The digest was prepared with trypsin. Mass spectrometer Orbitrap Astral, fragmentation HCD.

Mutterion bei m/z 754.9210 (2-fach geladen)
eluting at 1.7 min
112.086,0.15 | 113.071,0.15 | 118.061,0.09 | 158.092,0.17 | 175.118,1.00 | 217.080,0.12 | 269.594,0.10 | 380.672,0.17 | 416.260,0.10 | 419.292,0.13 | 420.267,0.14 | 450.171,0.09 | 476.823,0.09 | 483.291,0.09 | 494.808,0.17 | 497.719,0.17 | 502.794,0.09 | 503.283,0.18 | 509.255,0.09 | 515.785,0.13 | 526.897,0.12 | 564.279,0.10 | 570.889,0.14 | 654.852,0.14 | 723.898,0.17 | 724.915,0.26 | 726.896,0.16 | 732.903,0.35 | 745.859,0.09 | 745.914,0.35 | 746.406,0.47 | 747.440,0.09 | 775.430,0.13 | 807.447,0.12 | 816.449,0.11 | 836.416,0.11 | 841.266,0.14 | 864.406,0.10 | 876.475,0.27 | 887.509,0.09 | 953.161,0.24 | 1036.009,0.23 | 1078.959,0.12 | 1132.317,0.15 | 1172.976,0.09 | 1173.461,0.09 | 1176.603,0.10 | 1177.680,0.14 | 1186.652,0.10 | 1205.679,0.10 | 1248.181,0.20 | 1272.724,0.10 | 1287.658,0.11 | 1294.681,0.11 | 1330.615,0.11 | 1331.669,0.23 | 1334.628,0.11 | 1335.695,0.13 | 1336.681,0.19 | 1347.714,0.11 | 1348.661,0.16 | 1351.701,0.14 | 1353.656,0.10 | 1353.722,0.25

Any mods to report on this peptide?
Yes, a TMTpro tag on the N-terminus.

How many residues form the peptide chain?
11 residues.

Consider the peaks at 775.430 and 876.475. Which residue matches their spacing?
The step is 101.045; threonine (T) has residue mass 101.048 and matches it.

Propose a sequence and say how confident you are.
[+304.2071]-RGDTVATLSER (secure, 99%)

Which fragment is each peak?
imm R-NH3 112.09
y1-NH3 158.09
y1 175.12
b7²⁺ 503.28
p-H2O²⁺ 745.91
p-NH3²⁺ 746.41
y7 775.43
b5-NH3 816.45
y8 876.48
a9 1177.68
b9 1205.68

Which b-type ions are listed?
b7 and b9.

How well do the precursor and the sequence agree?
Expected m/z 754.9212; deviation -0.3 ppm.

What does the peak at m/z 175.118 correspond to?
Assignment for m/z 175.118: y1, i.e. the last residue (R), charge 1+.